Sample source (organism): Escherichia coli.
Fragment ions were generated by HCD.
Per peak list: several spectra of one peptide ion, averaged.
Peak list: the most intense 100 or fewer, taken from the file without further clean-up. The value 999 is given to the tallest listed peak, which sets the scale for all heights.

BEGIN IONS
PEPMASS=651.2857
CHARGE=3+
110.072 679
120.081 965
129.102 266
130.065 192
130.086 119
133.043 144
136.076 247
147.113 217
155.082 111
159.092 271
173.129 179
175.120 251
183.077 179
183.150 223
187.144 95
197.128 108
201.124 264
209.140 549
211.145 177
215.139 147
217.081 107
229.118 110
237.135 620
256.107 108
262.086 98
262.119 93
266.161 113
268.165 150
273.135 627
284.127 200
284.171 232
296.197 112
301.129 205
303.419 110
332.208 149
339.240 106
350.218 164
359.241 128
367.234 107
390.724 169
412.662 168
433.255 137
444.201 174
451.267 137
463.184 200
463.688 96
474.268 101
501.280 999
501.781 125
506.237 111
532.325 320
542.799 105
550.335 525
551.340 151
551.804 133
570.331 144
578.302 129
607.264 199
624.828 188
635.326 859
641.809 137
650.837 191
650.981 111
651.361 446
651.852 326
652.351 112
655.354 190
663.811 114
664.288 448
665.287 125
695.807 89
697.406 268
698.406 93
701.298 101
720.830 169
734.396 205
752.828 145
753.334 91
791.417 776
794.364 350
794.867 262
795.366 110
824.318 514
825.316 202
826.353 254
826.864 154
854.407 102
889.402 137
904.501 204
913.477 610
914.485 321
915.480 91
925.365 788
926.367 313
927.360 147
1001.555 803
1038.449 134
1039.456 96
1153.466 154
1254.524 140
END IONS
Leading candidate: NWFNLM(ox)M(ox)EHQDDLAR (prob. 0.99)
PTMs: oxidation on M6 and oxidation on M7
Formula: C83H122N24O27S2
Species: Escherichia coli
Stretches of unproven order: N1-W2, L5-E8, H9-D11, L13-A14
Interpreted peaks: 120.081: F immonium; 110.072: H immonium; 273.135: a2; 794.364: y13-CH4SO^2+; 159.092: W immonium; 794.867: y13-CH4SO^2+ isotope; 826.353: y13^2+; 175.120: y1; 301.129: b2; 720.830: y12-CH4SO^2+; 826.864: y13^2+ isotope; 752.828: y12^2+; 359.241: y3; 663.811: y11-CH4SO^2+; 795.366: y13-CH4SO^2+ 2nd isotope; 229.118: y4-NH3^2+; 854.407: y7; 474.268: y4; 753.334: y12^2+ isotope; 695.807: y11^2+